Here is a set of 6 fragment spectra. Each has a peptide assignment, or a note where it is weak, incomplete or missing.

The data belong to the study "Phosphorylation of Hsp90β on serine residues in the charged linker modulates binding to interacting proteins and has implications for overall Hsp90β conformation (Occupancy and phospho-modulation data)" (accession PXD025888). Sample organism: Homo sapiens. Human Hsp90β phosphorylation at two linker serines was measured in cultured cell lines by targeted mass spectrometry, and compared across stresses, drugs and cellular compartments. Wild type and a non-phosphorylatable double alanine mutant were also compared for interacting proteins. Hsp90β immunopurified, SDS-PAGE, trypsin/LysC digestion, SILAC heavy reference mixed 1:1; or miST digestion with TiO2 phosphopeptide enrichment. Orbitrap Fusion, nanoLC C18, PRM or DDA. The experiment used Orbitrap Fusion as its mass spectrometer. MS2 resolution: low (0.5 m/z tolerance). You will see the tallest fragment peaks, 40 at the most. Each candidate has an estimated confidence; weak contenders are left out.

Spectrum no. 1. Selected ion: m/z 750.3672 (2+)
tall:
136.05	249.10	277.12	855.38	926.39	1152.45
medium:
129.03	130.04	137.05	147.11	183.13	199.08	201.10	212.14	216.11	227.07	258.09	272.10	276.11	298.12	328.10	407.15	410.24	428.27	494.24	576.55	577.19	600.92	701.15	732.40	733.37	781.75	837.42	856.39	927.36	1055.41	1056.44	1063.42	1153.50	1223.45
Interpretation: IYAPEAPYTSHDK[Label:13C(6)15N(2)]
Probability: 99%
Other contenders: none
Matched intensity: 53%
Residues the ladder does not order: I1-Y2, P7-T9, H11-K13
Matched peaks: y3 = 407.15, y4 = 494.24, y7 = 855.38, y7^2 = 428.27, y8 = 926.39, y9 = 1055.41, y10 = 1152.45, y11 = 1223.45, b2 = 277.12, y7-H2O = 837.42, a2 = 249.10, y5-H2O or y10^2 = 577.19, immonium Y = 136.05, y7 13C = 856.39, y8 13C = 927.36, y9 13C = 1056.44, y10 13C = 1153.50

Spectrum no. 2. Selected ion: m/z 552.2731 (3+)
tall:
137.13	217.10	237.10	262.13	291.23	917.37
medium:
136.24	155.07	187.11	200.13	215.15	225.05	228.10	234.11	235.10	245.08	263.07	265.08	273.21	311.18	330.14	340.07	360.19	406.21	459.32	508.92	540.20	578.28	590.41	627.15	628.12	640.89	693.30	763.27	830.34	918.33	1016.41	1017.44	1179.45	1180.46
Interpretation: FNLTYVSHDGDDK[Label:13C(6)15N(2)]K[Label:13C(6)15N(2)]
Probability: 99%
Other contenders: none
Matched intensity: 62%
Residues the ladder does not order: F1-N2, G10-D11
Matched peaks: y1 = 155.07, y2 = 291.23, y3 = 406.21, y5 = 578.28, y6 = 693.30, y7 = 830.34, y8 = 917.37, y8^2 = 459.32, y9 = 1016.41, y9^2 = 508.92, y10 = 1179.45, y10^2 = 590.41, y11^2 = 640.89, b2 = 262.13, y1-H2O = 137.13, y2-H2O = 273.21, b2-NH3 = 245.08, a2 = 234.11, y8 13C = 918.33, y9 13C = 1017.44, y10 13C = 1180.46

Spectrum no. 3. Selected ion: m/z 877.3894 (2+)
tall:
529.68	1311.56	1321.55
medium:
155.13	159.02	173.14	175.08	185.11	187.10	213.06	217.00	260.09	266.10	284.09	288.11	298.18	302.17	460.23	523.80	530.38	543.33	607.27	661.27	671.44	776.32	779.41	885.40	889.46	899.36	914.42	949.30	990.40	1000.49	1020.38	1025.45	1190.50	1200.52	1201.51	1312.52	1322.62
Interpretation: no confident match

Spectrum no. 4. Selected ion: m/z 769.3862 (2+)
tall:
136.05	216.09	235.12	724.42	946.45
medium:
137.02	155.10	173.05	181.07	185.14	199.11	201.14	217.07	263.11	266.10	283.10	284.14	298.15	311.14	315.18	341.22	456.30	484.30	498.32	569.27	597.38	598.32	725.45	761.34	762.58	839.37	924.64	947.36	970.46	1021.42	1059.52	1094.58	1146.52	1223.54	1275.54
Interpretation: VYESIGQYGGETVK[Label:13C(6)15N(2)]
Probability: 99%
Other contenders: none
Matched intensity: 37%
Residues the ladder does not order: V1-Y2, G6-Q7, E11-V13
Matched peaks: y1 = 155.10, y4 = 484.30, y6 = 598.32, y7 = 761.34, y9 = 946.45, y10 = 1059.52, y11 = 1146.52, y12 = 1275.54, b2 = 263.11, a2 = 235.12, immonium Y = 136.05, y9 13C = 947.36

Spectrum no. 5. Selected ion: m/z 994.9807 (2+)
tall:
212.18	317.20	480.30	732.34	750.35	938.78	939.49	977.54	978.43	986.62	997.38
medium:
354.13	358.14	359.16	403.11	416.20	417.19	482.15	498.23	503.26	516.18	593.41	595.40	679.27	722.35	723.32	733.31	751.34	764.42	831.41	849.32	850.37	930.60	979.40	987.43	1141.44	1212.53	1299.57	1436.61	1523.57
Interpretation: unknown

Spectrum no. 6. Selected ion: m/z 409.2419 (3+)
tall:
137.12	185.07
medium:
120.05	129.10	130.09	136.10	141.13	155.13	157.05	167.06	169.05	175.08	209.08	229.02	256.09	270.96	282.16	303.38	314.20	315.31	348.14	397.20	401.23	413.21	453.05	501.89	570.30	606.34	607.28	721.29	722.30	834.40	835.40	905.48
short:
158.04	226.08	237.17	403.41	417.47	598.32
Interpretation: K[Label:13C(6)15N(2)]SPALDGK[Label:13C(6)15N(2)]VER[Label:13C(6)15N(4)]
Probability: 99%
Other contenders: none
Matched intensity: 40%
Residues the ladder does not order: K1-S2, G7-K8
Matched peaks: y1 = 185.07, y2 = 314.20, y3 = 413.21, y5 = 606.34, y6 = 721.29, y7 = 834.40, y8 = 905.48, y9^2 = 501.89, b10^3 = 348.14, y1-H2O = 167.06, prec-H2O^3 = 403.41, y5 13C = 607.28, y6 13C = 722.30, y7 13C = 835.40